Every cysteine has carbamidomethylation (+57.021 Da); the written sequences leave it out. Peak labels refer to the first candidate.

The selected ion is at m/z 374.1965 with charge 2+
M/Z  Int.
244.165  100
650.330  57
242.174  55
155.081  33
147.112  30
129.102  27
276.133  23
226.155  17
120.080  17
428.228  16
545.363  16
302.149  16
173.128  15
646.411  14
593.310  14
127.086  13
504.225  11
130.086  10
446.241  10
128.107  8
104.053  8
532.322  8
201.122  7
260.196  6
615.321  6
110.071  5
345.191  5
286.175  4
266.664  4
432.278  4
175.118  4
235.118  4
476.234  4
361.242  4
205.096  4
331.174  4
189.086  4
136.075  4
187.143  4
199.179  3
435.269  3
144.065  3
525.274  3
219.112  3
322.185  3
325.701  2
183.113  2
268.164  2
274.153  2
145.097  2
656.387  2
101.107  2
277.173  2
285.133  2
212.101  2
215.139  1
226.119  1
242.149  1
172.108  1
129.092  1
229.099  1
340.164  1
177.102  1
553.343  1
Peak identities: y1 at 147.112; y2 at 244.165; y4 at 446.241; y5 at 593.310; y6 at 650.330; b2 at 155.081; b3 at 302.149; b5 at 504.225; y1-H2O at 129.102; y1-NH3 at 130.086; y2-H2O at 226.155; y4-H2O at 428.228; a2 at 127.086; a3 at 274.153; a5 at 476.234; internal GF-CO at 177.102; internal GF at 205.096; internal FA at 219.112; internal MP at 229.099; internal GFA at 276.133; K immonium at 101.107; M immonium at 104.053; F immonium at 120.080
Best candidate: PGFAMPK
Confidence: 0.95
Other possibilities: nothing close
Mods: none
Precursor mass error: -0.1 ppm
Share of listed intensity explained: 65%
Bond coverage: 5 of 6
Measured neutral mass: 746.378 Da

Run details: Material from Homo sapiens was analysed. Sample details: material: primary fallopian tube epithelial cells. The proteins underwent trypsin digestion. Precursors were fragmented using HCD.